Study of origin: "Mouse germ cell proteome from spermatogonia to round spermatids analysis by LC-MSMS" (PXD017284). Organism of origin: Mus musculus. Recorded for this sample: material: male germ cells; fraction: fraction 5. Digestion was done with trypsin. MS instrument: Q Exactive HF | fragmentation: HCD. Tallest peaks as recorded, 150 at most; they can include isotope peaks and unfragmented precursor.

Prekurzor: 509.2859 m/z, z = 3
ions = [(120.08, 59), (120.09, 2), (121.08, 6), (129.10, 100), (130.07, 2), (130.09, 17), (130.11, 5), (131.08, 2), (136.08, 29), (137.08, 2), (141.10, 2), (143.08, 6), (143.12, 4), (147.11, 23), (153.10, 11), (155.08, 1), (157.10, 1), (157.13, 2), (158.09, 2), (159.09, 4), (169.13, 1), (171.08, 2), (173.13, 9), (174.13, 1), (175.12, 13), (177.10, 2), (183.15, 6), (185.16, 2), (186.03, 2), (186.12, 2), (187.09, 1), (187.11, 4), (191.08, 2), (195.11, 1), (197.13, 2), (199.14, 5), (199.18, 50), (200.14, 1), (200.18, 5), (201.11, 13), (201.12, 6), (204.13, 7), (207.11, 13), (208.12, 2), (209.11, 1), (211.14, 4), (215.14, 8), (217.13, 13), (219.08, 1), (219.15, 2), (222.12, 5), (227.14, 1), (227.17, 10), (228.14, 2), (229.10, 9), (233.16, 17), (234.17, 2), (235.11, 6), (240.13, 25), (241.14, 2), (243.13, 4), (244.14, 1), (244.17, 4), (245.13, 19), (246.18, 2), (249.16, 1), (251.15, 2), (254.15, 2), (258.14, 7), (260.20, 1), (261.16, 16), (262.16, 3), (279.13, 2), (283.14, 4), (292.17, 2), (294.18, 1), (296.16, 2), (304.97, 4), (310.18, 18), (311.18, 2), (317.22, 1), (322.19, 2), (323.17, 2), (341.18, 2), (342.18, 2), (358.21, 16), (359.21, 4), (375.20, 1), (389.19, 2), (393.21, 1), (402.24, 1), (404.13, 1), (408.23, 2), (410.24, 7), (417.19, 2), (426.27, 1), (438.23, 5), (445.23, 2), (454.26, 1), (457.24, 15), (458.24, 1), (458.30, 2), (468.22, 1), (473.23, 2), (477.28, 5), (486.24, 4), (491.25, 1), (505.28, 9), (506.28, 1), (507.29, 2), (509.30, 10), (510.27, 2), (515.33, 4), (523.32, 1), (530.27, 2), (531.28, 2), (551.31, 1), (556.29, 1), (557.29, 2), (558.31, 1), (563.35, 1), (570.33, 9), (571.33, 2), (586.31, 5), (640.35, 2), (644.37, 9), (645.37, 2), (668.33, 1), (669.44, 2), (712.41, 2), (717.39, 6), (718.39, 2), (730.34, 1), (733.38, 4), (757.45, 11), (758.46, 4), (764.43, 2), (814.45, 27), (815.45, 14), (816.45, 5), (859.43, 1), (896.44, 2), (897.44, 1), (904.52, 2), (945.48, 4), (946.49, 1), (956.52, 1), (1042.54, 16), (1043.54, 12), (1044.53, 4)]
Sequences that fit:
1. LIEKPMPFLFYK: 99%
Modifications: none
Theoretical neutral mass: 1524.8414 Da
Mass error: -3.6 ppm
Intensity explained: 52%
Bond coverage: 9 of 11
From protein: Lymphocyte antigen 6K (Ly6k, Q9CWP4)
Residues: 89-100
Protein's organism: Mus musculus
Measured neutral mass: 1524.836 Da
Residues whose order the peaks leave open: E3-K4
Explained peaks: 120.08 is F immonium, 121.08 is F immonium M+1, 129.10 is y1-H2O+, 130.09 is y1-NH3+, 130.11 is y1-H2O+ M+1, 136.08 is Y immonium, 137.08 is Y immonium M+1, 147.11 is y1+, 199.18 is a2+, 200.18 is a2+ M+1, 227.17 is b2+, 292.17 is y2-H2O+, 310.18 is y2+, 311.18 is y2+ M+1, 358.21 is internal PFL, 359.21 is internal PFL M+1, 408.23 is internal FLF, 457.24 is y3+, 505.28 is internal PFLF, 506.28 is internal PFLF M+1, 563.35 is b5-H2O+, 570.33 is y4+, 571.33 is y4+ M+1, 586.31 is internal PMPFL, 712.41 is b6+, 717.39 is y5+, 718.39 is y5+ M+1, 814.45 is y6+, 815.45 is y6+ M+1, 816.45 is y6+ M+2, 945.48 is y7+, 946.49 is y7+ M+1, 956.52 is b8+, 1042.54 is y8+, 1043.54 is y8+ M+1